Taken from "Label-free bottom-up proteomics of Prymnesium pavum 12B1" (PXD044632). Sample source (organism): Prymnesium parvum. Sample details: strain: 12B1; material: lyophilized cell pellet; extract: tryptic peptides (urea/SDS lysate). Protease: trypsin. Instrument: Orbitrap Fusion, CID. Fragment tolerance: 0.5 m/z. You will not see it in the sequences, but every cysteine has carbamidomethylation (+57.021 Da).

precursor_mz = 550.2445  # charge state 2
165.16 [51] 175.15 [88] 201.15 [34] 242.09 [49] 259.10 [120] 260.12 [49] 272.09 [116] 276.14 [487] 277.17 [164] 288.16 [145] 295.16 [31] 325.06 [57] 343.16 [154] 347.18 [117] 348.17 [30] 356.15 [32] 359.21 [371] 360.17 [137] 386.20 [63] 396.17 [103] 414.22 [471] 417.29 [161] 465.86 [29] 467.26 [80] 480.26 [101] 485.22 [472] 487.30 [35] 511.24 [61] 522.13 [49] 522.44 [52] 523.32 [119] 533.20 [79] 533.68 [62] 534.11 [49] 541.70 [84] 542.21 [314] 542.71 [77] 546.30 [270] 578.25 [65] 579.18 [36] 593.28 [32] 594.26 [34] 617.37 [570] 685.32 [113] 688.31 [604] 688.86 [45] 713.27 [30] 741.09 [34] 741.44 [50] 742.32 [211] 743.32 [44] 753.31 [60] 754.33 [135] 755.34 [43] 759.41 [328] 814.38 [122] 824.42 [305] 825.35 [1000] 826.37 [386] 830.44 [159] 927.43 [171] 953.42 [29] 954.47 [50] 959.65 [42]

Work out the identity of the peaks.
276.14: b2
359.21: y3
542.21: precursor-NH3^2
824.42: y7
288.16: y5-H2O^2
259.10: b2-NH3
347.18: b3
578.25: b5
753.31: y6
522.44: y4
741.44: b6
593.28: y5
713.27: a6
953.42: b8

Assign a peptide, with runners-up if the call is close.
1. FQACAYPDK (prob. 0.99)

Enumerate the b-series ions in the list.
b2, b3, b5, b6 and b8.

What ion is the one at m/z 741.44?
Assignment for m/z 741.44: b6, i.e. the first 6 residues (FQACAY), charge 1+.

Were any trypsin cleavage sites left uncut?
Zero.